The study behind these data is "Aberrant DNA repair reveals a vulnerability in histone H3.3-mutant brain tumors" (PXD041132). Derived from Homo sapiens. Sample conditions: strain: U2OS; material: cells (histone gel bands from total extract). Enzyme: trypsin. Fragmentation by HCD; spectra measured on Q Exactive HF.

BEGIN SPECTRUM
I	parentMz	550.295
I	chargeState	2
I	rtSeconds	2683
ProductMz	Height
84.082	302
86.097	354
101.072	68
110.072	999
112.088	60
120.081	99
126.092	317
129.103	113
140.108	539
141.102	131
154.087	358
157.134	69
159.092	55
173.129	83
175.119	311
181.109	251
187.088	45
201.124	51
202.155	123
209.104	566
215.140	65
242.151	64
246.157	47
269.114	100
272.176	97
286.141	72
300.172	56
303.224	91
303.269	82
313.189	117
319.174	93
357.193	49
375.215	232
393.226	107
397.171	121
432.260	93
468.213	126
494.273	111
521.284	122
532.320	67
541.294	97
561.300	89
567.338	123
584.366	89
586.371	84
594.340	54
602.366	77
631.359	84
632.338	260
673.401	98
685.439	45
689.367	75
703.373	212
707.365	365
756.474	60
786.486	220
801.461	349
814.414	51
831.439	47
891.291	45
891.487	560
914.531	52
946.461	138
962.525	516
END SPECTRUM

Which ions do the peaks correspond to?
175.119  y1+ +R
246.157  y2+ +A
521.284  y4+ +FQ
707.365  y5+ +W
891.487  y6+ +K[Propionyl]
962.525  y7+ +A
209.104  b2+ +HA
393.226  b3+ +K[Propionyl]
357.193  y3-NH3+
375.215  b3-H2O+
561.300  b4-H2O+
181.109  a2+
541.294  prec-H2O++
101.072  Imm-Q
110.072  Imm-H
112.088  Imm-R-NH3
120.081  Imm-F
159.092  Imm-W

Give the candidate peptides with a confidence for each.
{"HAK[Propionyl]WFQAR": 0.90}

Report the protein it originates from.
Spermatid perinuclear RNA-binding protein (STRBP, Q96SI9), residues 204 to 211; it is shared, with other genes numbering 2.

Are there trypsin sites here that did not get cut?
Zero.

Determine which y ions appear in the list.
y1, y2, y4, y5, y6 and y7.